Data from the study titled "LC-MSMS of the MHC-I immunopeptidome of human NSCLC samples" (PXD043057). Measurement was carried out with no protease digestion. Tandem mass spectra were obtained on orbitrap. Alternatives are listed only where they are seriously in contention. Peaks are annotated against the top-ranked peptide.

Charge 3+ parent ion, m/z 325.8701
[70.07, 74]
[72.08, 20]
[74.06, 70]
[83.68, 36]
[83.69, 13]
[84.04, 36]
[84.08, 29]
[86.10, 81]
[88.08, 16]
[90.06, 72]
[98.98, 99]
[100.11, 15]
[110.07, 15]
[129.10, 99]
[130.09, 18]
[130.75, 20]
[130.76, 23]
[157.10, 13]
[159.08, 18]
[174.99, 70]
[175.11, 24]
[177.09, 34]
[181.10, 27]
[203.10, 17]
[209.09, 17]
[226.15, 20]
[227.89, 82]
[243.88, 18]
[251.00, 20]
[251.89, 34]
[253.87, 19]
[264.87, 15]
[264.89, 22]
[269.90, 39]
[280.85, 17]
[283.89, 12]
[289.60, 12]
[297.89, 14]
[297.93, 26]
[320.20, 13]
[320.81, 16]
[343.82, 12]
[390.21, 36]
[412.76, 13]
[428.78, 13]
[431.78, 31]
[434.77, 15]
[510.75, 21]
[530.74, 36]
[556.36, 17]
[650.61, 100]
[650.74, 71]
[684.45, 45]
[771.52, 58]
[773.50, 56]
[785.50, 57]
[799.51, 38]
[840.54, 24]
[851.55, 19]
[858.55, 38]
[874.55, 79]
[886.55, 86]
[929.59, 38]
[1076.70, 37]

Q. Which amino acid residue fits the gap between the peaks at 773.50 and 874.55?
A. The distance between the peaks is 101.05, which fits the residue mass of threonine (T), 101.05.

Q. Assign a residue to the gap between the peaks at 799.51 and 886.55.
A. Delta = 87.04; match: serine (S) (residue mass 87.03).

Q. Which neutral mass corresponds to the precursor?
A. By the relation M = (m/z − 1.00728) × 3, M is 974.588 Da.

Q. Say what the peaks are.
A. a1 = 74.06 | K-NH3 immonium = 84.08 | L/I immonium = 86.10 | y1 = 90.06 | b3-H2O^2+ = 157.10 | y2-H2O = 159.08 | a2 = 175.11 | y2 = 177.09 | b2 = 203.10 | y8-H2O^2+ = 428.78 | b8-H2O^2+ = 434.77 | a7 = 771.52 | y7 = 773.50 | b7 = 799.51 | a8 = 858.55 | y8 = 874.55 | b8 = 886.55

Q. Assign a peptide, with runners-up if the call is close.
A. TTKKRAISA [fairly confident, 90%]